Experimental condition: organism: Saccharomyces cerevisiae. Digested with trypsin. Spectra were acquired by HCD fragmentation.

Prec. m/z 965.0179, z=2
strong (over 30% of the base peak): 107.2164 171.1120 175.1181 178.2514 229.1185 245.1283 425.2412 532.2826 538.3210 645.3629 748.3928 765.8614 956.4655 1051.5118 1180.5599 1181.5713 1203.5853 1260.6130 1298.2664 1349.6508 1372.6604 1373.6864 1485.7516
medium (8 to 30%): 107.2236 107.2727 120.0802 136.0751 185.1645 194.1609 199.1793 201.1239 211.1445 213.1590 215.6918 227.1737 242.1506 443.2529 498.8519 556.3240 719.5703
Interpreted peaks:
175.1181: y1 +R
532.2826: y4 +DNK
1203.5853: y11
1260.6130: y12 +G
1373.6864: y13 +L
229.1185: b2 +DL
443.2529: b4 +LT
556.3240: b5 +L
425.2412: b4-H2O
538.3210: b5-H2O
201.1239: a2
Interpretation: DLLTLLGGASIDLDDNKR
Estimated confidence: 0.90
Modifications: none | Elemental formula: C82H141N23O30 | Explained intensity: 34% | Backbone bonds with an ion: 7 of 17 | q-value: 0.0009 | Measured neutral mass: 1928.021 Da | Residues whose order the peaks leave open: D1-L2, L3-T4, G8-D14, D15-K17